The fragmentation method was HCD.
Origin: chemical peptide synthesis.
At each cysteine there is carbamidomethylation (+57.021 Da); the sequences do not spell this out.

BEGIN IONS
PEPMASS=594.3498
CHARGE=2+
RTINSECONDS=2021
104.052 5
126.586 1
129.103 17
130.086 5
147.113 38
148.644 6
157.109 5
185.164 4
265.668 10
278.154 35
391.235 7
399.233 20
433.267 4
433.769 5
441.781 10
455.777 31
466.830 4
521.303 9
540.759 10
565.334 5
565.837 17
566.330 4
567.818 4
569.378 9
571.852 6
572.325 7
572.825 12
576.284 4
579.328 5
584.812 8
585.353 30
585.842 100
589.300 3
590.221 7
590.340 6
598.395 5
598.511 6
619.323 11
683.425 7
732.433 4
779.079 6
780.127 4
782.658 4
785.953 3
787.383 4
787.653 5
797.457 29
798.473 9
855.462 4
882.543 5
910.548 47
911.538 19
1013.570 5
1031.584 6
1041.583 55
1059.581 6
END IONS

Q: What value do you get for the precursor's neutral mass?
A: Evaluating 2 × (m/z − 1.00728) gives 1186.685 Da.

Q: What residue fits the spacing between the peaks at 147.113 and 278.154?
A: Spacing 131.041 -> methionine (M), residue mass 131.040.

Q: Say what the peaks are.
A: 147.113 is y1, 278.154 is y2, 391.235 is y3, 619.323 is y5, 1031.584 is y9, 569.378 is b5, 683.425 is b6, 797.457 is b7, 399.233 is b7(2+), 910.548 is b8, 455.777 is b8(2+), 1041.583 is b9, 521.303 is b9(2+), 129.103 is y1-H2O, 130.086 is y1-NH3, 1013.570 is y9-H2O, 585.353 is p-H2O(2+), 585.842 is p-NH3(2+), 104.052 is imm. M

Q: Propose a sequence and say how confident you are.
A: RSVLINNLMK
Confidence: 0.99

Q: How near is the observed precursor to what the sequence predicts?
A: Theoretical m/z 594.3501; mass error -0.5 ppm.

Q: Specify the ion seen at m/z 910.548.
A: The peak at m/z 910.548 is assigned to b8, which represents the first 8 residues (RSVLINNL), charge 1+.

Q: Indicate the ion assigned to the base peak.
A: m/z 585.842 = p-NH3(2+); the whole peptide after loss of ammonia.